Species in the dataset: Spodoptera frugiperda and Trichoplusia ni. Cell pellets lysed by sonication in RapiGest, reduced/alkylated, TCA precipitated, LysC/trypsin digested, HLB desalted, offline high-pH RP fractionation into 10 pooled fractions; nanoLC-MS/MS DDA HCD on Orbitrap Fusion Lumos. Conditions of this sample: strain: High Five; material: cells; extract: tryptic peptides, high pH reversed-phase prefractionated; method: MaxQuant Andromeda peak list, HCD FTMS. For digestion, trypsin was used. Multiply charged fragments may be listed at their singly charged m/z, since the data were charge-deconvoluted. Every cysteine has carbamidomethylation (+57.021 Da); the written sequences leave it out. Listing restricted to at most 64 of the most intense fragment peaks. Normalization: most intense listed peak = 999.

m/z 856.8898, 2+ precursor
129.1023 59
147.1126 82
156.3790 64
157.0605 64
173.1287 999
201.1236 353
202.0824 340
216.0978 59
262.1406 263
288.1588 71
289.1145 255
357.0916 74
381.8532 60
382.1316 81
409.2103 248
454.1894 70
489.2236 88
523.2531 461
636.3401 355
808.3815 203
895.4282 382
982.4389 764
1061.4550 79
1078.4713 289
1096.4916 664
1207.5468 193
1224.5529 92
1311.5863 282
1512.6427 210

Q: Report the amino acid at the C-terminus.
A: Lysine (K).

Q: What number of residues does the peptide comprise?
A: A total of 16 residues.

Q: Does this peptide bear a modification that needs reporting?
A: Negative.

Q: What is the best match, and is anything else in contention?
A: SISNSQNSSGDINFDK (prob. 0.99)

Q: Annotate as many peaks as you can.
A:
* 129.1023 = y1-H2O
* 147.1126 = y1
* 173.1287 = a2
* 201.1236 = b2
* 202.0824 = int. SN
* 216.0978 = int. SQ
* 262.1406 = y2
* 288.1588 = b3
* 289.1145 = int. SNS
* 409.2103 = y3
* 489.2236 = b5
* 523.2531 = y4
* 636.3401 = y5
* 808.3815 = y7
* 895.4282 = y8
* 982.4389 = y9
* 1078.4713 = y10-H2O
* 1096.4916 = y10
* 1224.5529 = y11
* 1311.5863 = y12
* 1512.6427 = y14

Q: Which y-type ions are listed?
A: y1, y2, y3, y4, y5, y7, y8, y9, y10, y11, y12 and y14.

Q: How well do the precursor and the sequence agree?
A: Taking 856.8897 as the calculated m/z, the error equals +0.1 ppm.